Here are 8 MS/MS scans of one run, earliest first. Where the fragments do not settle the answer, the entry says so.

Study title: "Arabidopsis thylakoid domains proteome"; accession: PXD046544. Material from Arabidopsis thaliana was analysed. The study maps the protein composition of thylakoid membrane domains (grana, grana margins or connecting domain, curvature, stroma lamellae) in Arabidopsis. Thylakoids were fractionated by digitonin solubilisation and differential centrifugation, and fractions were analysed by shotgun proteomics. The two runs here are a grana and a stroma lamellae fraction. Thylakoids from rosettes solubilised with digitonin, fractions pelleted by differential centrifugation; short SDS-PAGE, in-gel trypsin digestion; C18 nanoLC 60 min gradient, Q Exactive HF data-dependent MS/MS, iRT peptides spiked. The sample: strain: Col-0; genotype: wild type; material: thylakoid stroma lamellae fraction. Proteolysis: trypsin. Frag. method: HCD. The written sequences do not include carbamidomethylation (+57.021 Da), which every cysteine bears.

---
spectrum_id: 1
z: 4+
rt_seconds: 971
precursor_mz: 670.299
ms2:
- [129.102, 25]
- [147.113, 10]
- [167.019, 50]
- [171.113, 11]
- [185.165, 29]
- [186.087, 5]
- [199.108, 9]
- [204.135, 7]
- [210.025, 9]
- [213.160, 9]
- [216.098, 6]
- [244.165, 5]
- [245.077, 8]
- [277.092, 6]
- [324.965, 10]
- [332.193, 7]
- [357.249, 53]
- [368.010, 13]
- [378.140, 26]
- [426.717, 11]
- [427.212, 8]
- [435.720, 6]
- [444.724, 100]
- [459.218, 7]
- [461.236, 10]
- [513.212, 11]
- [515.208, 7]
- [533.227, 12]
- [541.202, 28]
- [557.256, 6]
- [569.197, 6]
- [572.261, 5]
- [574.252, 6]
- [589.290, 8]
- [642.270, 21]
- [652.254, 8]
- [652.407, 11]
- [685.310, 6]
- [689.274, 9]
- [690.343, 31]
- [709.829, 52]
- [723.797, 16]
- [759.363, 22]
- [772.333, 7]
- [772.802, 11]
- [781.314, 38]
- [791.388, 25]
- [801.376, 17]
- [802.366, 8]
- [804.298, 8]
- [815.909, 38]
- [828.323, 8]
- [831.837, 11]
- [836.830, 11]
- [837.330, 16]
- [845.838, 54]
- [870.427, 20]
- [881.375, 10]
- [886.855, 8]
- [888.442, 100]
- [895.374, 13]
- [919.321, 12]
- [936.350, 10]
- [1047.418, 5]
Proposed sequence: KSQDDDDDKLGNDDEVPTTQEQGK as its M+1 isotope
Match probability: 99%
Competing matches: none found
Peak labels:
y8 888.442
y8^2 444.724
b15^2 845.838
b14^2 781.314
y6 690.343
y1-H2O 129.102
y7 791.388
y8-H2O 870.427
b15-NH3^2 837.330
b13^2 723.797
b16^2 895.374
b8 919.321
b15-H2O^2 836.830
int(LG) 171.113
b14-NH3^2 772.802
y4 461.236
y1 147.113
b2-NH3 199.108
b6 689.274
b7 804.298
y5 589.290
b16-NH3^2 886.855
int(DE) 245.077
y3 332.193
y2 204.135
b9-H2O^2 515.208
b4 459.218
b5 574.252
int(PTTQE) 557.256
y8-H2O^2 435.720
int(SQ) 216.098
int(PTTQEQ) 685.310
b9 1047.418
y5-NH3 572.261
int(QG) 186.087

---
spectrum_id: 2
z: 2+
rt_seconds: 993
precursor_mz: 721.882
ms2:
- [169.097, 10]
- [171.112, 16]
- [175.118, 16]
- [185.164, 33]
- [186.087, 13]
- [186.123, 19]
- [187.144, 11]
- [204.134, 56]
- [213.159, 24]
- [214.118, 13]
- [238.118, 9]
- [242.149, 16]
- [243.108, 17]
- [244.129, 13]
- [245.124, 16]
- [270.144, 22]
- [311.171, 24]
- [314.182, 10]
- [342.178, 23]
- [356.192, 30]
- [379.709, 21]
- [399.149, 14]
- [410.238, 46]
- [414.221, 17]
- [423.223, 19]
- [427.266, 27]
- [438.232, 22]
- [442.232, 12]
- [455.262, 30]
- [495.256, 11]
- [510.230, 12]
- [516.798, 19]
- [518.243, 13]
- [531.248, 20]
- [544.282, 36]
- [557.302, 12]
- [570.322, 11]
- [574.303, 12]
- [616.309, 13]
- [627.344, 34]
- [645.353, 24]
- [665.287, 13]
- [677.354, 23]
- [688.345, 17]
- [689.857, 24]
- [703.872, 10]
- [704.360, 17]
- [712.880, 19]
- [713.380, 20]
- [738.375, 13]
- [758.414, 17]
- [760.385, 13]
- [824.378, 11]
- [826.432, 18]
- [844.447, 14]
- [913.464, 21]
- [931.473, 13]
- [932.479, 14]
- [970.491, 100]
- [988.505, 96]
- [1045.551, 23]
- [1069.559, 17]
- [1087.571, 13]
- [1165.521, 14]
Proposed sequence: LGANVGSAQGP(ox)TGLGK
Match probability: 70%
Competing matches: none found
Peak labels:
y11-H2O 970.491
y11 988.505
y2 204.134
y12^2 544.282
y7-H2O 627.344
b4 356.192
b5 455.262
a5 427.266
y7 645.353
int(GANV) 342.178
b5-NH3 438.232
y10-H2O 913.464
precursor-H2O^2 13C 713.380
precursor-H2O^2 712.880
y2-H2O 186.123
y9-H2O 826.432
y9-NH3^2 414.221
y12-H2O 1069.559
int(GAN) 243.108
b2 171.112
b3 242.149
y10 13C 932.479
y9 844.447
y12 1087.571
int(AN) 186.087
int(VGS) 244.129
int(NV) 214.118
y10 931.473
int(P(ox)TGLG) 442.232
b6-NH3 495.256
y6-H2O 570.322

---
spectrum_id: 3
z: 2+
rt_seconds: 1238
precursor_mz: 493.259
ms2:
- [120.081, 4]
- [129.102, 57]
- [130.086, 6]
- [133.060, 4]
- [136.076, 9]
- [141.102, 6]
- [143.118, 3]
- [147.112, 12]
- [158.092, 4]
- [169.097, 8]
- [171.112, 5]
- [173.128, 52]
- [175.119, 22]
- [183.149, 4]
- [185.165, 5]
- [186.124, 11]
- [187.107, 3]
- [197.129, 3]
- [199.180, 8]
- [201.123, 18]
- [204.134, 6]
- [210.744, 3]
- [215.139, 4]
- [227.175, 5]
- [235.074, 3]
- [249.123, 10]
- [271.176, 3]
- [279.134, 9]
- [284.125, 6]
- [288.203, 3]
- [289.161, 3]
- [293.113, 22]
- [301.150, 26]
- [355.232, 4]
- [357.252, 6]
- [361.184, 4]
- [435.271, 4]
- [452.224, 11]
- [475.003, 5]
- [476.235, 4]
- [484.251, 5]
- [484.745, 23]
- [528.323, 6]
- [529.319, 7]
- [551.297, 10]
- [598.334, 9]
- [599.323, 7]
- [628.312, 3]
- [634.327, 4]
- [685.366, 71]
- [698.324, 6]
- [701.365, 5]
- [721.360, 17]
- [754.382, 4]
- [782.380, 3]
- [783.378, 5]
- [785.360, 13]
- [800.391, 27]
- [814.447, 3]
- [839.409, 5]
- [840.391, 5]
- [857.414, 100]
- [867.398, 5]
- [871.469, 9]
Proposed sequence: KGN(deam)SYFLR
Match probability: 99%
Competing matches: none found
Peak labels:
y7 857.414
y5 685.366
y6 800.391
b3 301.150
precursor-NH3^2 484.745
y1 175.119
b2 186.124
y4 598.334
Y immonium 136.076
b2-NH3 169.097
b3-NH3 284.125
y7-H2O 839.409
y7-NH3 840.391
precursor-H2O^2 484.251
F immonium 120.081
y3 435.271
y1-NH3 158.092
y2-NH3 271.176
y2 288.203
y6-H2O 782.380

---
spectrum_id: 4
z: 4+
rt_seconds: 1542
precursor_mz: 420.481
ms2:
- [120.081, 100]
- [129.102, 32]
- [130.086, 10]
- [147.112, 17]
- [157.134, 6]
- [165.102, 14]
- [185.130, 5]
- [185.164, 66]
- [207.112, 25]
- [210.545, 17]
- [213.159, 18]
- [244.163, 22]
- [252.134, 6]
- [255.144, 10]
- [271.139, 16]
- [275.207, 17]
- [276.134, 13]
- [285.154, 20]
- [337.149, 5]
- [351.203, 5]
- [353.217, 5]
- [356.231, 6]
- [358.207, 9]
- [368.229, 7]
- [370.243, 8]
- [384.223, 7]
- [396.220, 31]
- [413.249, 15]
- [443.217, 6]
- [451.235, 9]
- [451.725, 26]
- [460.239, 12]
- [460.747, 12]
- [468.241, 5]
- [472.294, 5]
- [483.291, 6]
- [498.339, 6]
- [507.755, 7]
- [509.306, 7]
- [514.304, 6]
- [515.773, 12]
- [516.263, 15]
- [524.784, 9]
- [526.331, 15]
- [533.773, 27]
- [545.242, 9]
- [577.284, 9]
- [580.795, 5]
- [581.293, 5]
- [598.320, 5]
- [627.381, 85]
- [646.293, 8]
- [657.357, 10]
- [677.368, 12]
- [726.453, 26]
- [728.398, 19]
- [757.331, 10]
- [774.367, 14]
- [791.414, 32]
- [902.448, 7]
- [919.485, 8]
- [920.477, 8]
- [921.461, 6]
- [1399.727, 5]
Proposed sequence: KIGNLSFQNYRPNK
Match probability: 99%
Competing matches: none found
Peak labels:
F immonium 120.081
y1-H2O 129.102
y6 791.414
b4-NH3 396.220
y8^2 533.773
y7-NH3^2 451.725
int(IGN) 285.154
y1 147.112
b4 413.249
b5 526.331
y5 677.368
y7^2 460.239
y1-NH3 130.086
y9^2 577.284
y3 358.207
y7-NH3 902.448
b5-NH3 509.306
y4 514.304
a5 498.339

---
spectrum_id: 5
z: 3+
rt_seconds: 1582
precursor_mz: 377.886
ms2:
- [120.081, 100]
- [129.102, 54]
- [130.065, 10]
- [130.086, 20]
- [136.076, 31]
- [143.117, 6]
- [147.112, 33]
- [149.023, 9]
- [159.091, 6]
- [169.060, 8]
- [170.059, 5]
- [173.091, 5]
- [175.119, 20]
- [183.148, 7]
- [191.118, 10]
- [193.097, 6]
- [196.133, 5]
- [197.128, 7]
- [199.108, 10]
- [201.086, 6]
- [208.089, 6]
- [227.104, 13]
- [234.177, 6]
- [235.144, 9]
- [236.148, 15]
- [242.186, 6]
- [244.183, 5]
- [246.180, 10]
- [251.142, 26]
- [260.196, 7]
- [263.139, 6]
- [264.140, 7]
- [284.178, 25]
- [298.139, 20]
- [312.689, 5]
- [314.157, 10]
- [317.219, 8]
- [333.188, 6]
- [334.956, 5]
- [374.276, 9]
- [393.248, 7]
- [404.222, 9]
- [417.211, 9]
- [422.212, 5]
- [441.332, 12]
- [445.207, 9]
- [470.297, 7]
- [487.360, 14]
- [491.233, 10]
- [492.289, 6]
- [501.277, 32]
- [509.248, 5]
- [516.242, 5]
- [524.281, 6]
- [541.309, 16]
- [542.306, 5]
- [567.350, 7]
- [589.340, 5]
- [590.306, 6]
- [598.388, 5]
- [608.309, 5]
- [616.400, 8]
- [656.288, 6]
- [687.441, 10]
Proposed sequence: PEAFAELKVK
Match probability: 99%
Competing matches: none found
Peak labels:
F immonium 120.081
y1-H2O 129.102
y1 147.112
b3 298.139
y1-NH3 130.086
y4 487.360
b2 227.104
y2 246.180
y6 687.441
a2 199.108
y3 374.276
b4 445.207
a4 417.211
y5 616.400
int(ELKV) 470.297
y4^2 244.183
b5 516.242
y5-H2O 598.388

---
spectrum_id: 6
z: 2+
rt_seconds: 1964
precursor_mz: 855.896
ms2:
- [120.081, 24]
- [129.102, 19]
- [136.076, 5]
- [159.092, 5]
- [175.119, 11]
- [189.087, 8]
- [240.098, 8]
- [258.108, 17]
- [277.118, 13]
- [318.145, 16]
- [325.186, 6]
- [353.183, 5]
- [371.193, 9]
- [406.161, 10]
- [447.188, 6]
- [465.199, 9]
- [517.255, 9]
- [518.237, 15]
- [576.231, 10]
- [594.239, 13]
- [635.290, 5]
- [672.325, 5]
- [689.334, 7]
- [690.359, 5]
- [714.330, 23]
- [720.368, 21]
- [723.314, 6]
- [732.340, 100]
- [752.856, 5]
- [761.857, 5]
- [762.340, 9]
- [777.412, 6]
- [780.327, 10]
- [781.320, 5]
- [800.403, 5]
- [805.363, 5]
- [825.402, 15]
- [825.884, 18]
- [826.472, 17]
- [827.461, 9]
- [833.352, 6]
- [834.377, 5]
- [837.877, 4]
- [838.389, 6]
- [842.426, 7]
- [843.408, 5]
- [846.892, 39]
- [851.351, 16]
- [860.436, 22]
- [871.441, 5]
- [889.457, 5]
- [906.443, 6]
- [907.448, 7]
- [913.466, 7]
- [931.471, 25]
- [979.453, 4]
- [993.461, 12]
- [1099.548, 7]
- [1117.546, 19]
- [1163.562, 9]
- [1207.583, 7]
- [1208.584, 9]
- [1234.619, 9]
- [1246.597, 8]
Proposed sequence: no reliable match

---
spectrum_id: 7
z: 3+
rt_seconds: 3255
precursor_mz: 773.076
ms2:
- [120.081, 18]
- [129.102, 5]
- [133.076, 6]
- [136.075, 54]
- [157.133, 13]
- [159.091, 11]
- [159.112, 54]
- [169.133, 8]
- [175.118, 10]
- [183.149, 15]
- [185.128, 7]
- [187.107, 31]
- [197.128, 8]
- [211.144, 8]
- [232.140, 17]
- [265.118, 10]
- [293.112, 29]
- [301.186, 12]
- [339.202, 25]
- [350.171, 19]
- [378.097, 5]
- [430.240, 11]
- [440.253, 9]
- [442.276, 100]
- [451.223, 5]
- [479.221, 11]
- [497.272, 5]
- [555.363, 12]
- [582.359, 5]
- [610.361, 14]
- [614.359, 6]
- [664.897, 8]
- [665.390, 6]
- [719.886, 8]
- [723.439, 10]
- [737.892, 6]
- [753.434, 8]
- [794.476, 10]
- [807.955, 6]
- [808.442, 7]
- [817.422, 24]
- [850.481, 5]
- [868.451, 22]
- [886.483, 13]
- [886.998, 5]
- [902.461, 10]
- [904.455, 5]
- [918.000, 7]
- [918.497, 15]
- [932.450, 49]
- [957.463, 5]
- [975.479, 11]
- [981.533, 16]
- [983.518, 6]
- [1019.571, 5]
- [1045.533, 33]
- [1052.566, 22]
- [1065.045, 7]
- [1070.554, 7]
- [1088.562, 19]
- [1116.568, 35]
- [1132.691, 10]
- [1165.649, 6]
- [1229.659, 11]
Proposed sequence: SVYEPLQTGLIAIDS(fo)M(ox)IPIGR
Match probability: 90%
Competing matches: none found
Peak labels:
y4 442.276
a2 159.112
Y immonium 136.075
y8 932.450
y10 1116.568
y9 1045.533
b2 187.107
int(YE) 293.112
int(PLQ) 339.202
y10-CH4SO 1052.566
y8-CH4SO 868.451
b10 1088.562
b3 350.171
y2 232.140
y9-CH4SO 981.533
int(PL-CO) 183.149
int(IA-CO) 157.133
y5 555.363
y11 1229.659
b9 975.479
y1 175.118
int(YE-CO) 265.118
int(PLQT) 440.253
int(PL) 211.144
int(IA) 185.128
b10-H2O 1070.554
int(PLQTG) 497.272
int(DS(fo)M(ox)) 378.097
b9-H2O 957.463

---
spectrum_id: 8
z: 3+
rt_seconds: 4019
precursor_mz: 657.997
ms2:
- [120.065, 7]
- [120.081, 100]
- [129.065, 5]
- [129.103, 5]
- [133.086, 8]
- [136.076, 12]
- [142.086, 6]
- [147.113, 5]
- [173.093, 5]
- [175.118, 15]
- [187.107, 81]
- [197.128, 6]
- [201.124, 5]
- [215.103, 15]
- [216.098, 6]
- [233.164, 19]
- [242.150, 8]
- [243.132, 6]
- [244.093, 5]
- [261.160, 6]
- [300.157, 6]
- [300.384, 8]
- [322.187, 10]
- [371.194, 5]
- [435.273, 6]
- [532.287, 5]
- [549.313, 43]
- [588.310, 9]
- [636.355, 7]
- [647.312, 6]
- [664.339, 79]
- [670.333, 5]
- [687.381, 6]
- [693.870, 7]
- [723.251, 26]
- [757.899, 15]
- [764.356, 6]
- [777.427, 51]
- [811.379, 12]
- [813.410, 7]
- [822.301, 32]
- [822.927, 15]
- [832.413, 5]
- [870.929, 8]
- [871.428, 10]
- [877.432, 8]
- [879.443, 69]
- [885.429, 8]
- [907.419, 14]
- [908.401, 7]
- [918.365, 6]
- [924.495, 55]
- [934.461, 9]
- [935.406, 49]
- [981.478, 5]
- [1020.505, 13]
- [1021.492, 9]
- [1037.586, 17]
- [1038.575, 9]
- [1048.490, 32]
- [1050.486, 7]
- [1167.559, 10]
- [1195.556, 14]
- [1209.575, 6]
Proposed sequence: DVNEQDVLLFIDNIFR with a sodium ion in place of a proton (+21.982 Da); the site is not settled
Match probability: 90%
Competing matches: none found
Peak labels:
F immonium 120.081
a2 187.107
y5 664.339
y14^2 879.443
y7 924.495
y6 777.427
b8 935.406
y4 549.313
b9 1048.490
b6 723.251
int(LF-CO) 233.164
y8 1037.586
y1 175.118
b2 215.103
y12^2 757.899
b10 1195.556
y2 322.187
y14-NH3^2 13C 871.428
a10 1167.559
y14-NH3^2 870.929
y11^2 693.870
y13-H2O^2 813.410
y3 435.273
int(LF) 261.160
y5-NH3 647.312
int(NE-CO) 216.098
y4-NH3 532.287
int(NE) 244.093